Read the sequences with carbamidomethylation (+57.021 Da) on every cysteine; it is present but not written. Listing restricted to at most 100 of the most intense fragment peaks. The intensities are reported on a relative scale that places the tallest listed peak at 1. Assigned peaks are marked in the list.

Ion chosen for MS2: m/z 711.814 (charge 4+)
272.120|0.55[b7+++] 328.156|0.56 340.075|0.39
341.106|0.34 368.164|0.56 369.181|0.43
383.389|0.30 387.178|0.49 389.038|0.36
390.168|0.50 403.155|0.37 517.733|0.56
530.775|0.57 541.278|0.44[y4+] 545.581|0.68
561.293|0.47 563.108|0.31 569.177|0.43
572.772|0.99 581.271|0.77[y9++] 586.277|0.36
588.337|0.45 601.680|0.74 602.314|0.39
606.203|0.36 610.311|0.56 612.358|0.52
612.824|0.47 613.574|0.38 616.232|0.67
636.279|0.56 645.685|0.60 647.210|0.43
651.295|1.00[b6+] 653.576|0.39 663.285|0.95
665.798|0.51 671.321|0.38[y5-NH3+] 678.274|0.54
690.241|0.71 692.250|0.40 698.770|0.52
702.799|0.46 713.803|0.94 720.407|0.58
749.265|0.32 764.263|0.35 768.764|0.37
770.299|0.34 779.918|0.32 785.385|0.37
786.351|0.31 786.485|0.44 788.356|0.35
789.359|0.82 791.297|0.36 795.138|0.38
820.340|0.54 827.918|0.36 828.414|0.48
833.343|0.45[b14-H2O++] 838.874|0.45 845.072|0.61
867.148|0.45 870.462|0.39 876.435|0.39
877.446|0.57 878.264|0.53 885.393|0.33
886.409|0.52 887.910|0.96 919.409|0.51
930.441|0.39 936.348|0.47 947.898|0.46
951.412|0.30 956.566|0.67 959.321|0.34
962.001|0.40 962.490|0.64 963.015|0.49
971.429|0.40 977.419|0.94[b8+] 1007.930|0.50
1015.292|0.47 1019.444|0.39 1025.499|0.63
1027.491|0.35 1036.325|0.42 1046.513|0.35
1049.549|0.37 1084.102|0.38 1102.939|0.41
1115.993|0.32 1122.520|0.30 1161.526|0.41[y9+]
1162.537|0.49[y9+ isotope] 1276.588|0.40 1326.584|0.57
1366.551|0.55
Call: HGHGVYYYVNNDTYTGEWFTHQR
ID confidence: 60%

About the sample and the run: Washed sperm were sonicated in lysis buffer, and protein was quantified by BCA and digested with trypsin. Peptides were separated on a 25 cm C18 column with a nanoElute UHPLC and analysed label-free on a timsTOF Pro in PASEF mode. The sample: organism: Macaca fascicularis; material: sperm. Enzyme used for proteolysis: trypsin. The data come from timsTOF Pro.